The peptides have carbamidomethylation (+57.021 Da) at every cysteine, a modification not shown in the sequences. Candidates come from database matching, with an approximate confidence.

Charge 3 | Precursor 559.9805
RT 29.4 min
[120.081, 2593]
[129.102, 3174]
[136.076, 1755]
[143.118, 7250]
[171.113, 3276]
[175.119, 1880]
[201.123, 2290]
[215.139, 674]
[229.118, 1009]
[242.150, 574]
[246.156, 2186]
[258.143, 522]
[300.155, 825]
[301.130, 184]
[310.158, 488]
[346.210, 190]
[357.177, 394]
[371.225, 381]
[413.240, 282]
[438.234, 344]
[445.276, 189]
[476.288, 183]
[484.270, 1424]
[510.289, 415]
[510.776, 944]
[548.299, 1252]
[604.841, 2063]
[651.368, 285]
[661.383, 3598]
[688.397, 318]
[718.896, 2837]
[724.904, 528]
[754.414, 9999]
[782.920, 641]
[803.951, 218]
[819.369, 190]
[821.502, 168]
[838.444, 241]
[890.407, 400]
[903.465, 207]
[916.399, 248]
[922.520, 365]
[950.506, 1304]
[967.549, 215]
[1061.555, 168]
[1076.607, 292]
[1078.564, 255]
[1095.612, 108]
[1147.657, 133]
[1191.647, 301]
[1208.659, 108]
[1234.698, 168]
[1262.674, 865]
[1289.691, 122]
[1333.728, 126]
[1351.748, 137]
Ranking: {"AVADLLQPERPLEAR": 0.99}
Calculated monoisotopic mass: 1676.9210 Da; Source protein: Tuberin (TSC2, P49815); Residues: 84-98; Organism: Homo sapiens; Neutral mass: 1676.920 Da; Order taken from the database: P8-E9, R10-E13
Ion assignments: 143.118 [a2], 171.113 [b2], 175.119 [y1], 201.123 [internal DL-CO], 229.118 [internal DL], 242.150 [b3], 246.156 [y2], 300.155 [internal ADL], 357.177 [b4], 371.225 [y6²⁺], 413.240 [internal ADLL], 484.270 [y8²⁺], 548.299 [y9²⁺], 604.841 [y10²⁺], 661.383 [y11²⁺], 718.896 [y12²⁺], 754.414 [y13²⁺], 803.951 [y14²⁺], 950.506 [y8-NH3], 1078.564 [y9-NH3], 1191.647 [y10-NH3]

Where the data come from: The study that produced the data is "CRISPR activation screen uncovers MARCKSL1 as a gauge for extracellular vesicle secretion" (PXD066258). Taxonomy: Homo sapiens. Digestion enzyme: trypsin. The method of fragmentation was HCD.